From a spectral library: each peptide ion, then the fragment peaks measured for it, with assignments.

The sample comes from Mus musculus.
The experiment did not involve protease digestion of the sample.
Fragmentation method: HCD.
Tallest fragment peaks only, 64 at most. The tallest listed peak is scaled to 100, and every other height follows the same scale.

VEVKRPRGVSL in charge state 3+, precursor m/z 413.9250
628.379 -- 4.8 (y6)
570.848 -- 100.0 (y10 2+)
570.804 -- 3.7
561.842 -- 9.4 (y10-H2O 2+)
554.835 -- 4.1 (b10 2+)
545.828 -- 4.6 (b10-H2O 2+)
514.305 -- 15.3
506.774 -- 4.6
506.326 -- 74.3 (y9 2+)
497.321 -- 5.3 (y9-H2O 2+)
456.792 -- 7.9 (y8 2+)
449.784 -- 13.0
424.268 -- 3.9 (b7-H2O 2+)
376.228 -- 5.3
351.145 -- 4.9
273.134 -- 9.9
243.123 -- 9.2
237.135 -- 6.0
229.119 -- 12.2 (b2)
228.160 -- 3.9
225.113 -- 11.1
213.124 -- 4.9
213.112 -- 6.5
207.102 -- 5.6
201.124 -- 27.9 (a2)
201.113 -- 27.6
199.145 -- 4.2
197.118 -- 10.4
197.082 -- 3.7
195.102 -- 5.3
185.081 -- 5.1
184.074 -- 6.2
183.102 -- 14.1
179.107 -- 10.9
179.071 -- 9.1
171.102 -- 13.5
169.086 -- 12.6
167.107 -- 5.5
165.091 -- 4.5
156.139 -- 5.3
155.107 -- 58.1
153.091 -- 13.0
151.076 -- 4.6
143.118 -- 3.7
141.091 -- 10.8
139.076 -- 6.6
137.097 -- 6.7
136.076 -- 3.9
132.102 -- 8.2 (y1)
130.050 -- 4.2
129.103 -- 12.6
125.097 -- 15.5
123.081 -- 12.2
120.081 -- 9.8
116.071 -- 7.9
115.076 -- 3.7
113.060 -- 4.5
111.081 -- 13.8
111.045 -- 4.8
110.072 -- 6.7
109.102 -- 3.9
109.065 -- 8.9
106.051 -- 9.1
102.056 -- 8.9 (imm(E))
Estimated probability: 99%

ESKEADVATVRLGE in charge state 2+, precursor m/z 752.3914
1159.599 -- 37.1 (y11)
1141.588 -- 4.3 (y11-H2O)
1030.556 -- 48.4 (y10)
959.518 -- 35.0 (y9)
844.491 -- 35.2 (y8)
842.475 -- 12.1
777.382 -- 6.5
759.355 -- 6.9 (b7)
745.422 -- 48.6 (y7)
743.383 -- 82.8 (prec-H2O 2+)
741.344 -- 6.6 (b7-H2O)
734.378 -- 10.1
726.346 -- 4.3
711.381 -- 20.1
687.867 -- 13.5 (y13 2+)
674.385 -- 23.8 (y6)
660.285 -- 10.0 (b6)
644.351 -- 29.5 (y12 2+)
643.314 -- 10.5
642.980 -- 15.9
642.646 -- 22.3
642.275 -- 9.3 (b6-H2O)
621.313 -- 5.5
608.809 -- 4.6
582.337 -- 11.3
573.337 -- 8.5 (y5)
545.258 -- 8.5 (b5)
527.248 -- 11.2 (b5-H2O)
474.269 -- 14.4 (y4)
474.221 -- 17.9 (b4)
468.295 -- 5.1
456.210 -- 19.7 (b4-H2O)
438.200 -- 8.7
422.139 -- 9.6
421.742 -- 12.3
413.227 -- 6.4
356.194 -- 9.6
347.681 -- 4.6
345.178 -- 8.4 (b3)
327.167 -- 10.8 (b3-H2O)
309.157 -- 5.2
292.130 -- 6.3
271.166 -- 4.5
265.119 -- 4.5
254.162 -- 6.1
244.130 -- 4.6
244.093 -- 4.5
243.135 -- 8.2
239.129 -- 5.2
226.119 -- 5.7
216.135 -- 11.9 (int(SK))
213.124 -- 5.5
190.054 -- 6.0
189.088 -- 4.5 (a2)
184.074 -- 6.1
169.086 -- 9.1
166.087 -- 4.3
136.076 -- 10.1
132.102 -- 21.4
129.103 -- 100.0
120.081 -- 11.1
116.071 -- 5.4
110.072 -- 4.3
102.056 -- 11.7 (a1)
Estimated probability: 99%

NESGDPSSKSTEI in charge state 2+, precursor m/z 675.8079
1107.520 -- 36.2 (y11)
1020.487 -- 12.2 (y10)
976.424 -- 7.1
963.464 -- 5.8 (y9)
848.438 -- 70.8 (y8)
830.428 -- 5.7 (y8-H2O)
815.392 -- 8.2
717.343 -- 15.4
664.353 -- 6.3 (y6)
625.794 -- 9.0
612.673 -- 9.5
612.338 -- 13.2
612.004 -- 12.6
604.801 -- 56.6
582.990 -- 6.5
582.656 -- 10.9
577.321 -- 8.3 (y5)
561.272 -- 13.5
548.973 -- 9.1
548.639 -- 9.8
527.764 -- 10.1
503.175 -- 14.6 (b5)
502.325 -- 12.8
501.268 -- 6.3
486.149 -- 5.6 (b5-NH3)
459.506 -- 14.4
459.255 -- 18.4
424.723 -- 11.2 (y8 2+)
421.176 -- 11.1
400.220 -- 13.9 (int(PSSK))
399.116 -- 7.2
394.210 -- 6.3
331.126 -- 12.5 (b3)
313.115 -- 5.9 (b3-H2O)
310.177 -- 6.3
261.145 -- 6.5 (y2)
251.666 -- 8.4
244.094 -- 100.0 (b2)
243.135 -- 21.1 (y2-H2O)
231.098 -- 8.4 (int(TE))
227.067 -- 8.9 (b2-NH3)
226.156 -- 6.4
226.083 -- 34.2 (b2-H2O)
216.135 -- 5.8 (int(SK))
216.099 -- 65.9 (a2)
216.064 -- 10.3
199.097 -- 6.5
199.072 -- 21.6
198.053 -- 5.8
197.129 -- 7.3
197.081 -- 5.7
191.103 -- 10.0
185.093 -- 6.1 (int(PS))
185.056 -- 8.6
181.061 -- 6.3
173.093 -- 5.9
171.077 -- 7.5
159.066 -- 7.4
155.082 -- 7.5
136.076 -- 8.9
132.102 -- 15.1 (y1)
129.103 -- 26.8
116.071 -- 6.6
102.056 -- 20.7 (imm(E))
Estimated probability: 99%